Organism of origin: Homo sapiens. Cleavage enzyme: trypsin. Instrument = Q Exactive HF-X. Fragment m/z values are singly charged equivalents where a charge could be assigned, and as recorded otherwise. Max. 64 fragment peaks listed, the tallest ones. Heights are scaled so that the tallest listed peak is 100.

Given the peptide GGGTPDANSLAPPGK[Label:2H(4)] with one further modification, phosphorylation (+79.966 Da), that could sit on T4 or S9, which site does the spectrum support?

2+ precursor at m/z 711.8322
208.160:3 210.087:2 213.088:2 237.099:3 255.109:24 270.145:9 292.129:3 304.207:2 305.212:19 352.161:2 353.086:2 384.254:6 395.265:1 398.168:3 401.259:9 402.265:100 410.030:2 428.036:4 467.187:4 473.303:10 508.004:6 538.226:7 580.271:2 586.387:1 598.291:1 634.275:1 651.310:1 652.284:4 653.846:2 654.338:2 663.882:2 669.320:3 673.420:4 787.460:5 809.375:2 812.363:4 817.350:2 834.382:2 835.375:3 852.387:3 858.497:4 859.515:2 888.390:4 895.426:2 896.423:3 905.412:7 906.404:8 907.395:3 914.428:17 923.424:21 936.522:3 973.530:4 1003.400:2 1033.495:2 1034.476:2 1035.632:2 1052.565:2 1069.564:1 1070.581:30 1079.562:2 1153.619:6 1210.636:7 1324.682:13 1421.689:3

y8 at 787.460, y10 at 973.530 and y11 at 1070.581 can be matched with the modification on T4, but not with it on S9. Position of the modification: T4. Written out: GGGT[Phospho]PDANSLAPPGK[Label:2H(4)].

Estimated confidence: 0.99
Peaks accounted for: 208.160 [y2 +GK[Label:2H(4)]]; 305.212 [y3 +P]; 402.265 [y4 +P]; 473.303 [y5 +A]; 586.387 [y6 +L]; 673.420 [y7 +S]; 787.460 [y8 +N]; 858.497 [y9 +A]; 973.530 [y10 +D]; 1070.581 [y11 +P]; 353.086 [b4]; 384.254 [y4-H2O]; 1052.565 [y11-H2O]; 1153.619 [y12-H3PO4]; 1210.636 [y13-H3PO4]; 255.109 [b4-H3PO4]; 352.161 [b5-H3PO4]; 467.187 [b6-H3PO4]; 538.226 [b7-H3PO4]; 852.387 [b10-H3PO4]; 923.424 [b11-H3PO4]; 213.088 [int(PD)]; 398.168 [int(PDAN)]; 598.291 [int(PDANSL)]; 859.515 [y9 isotope]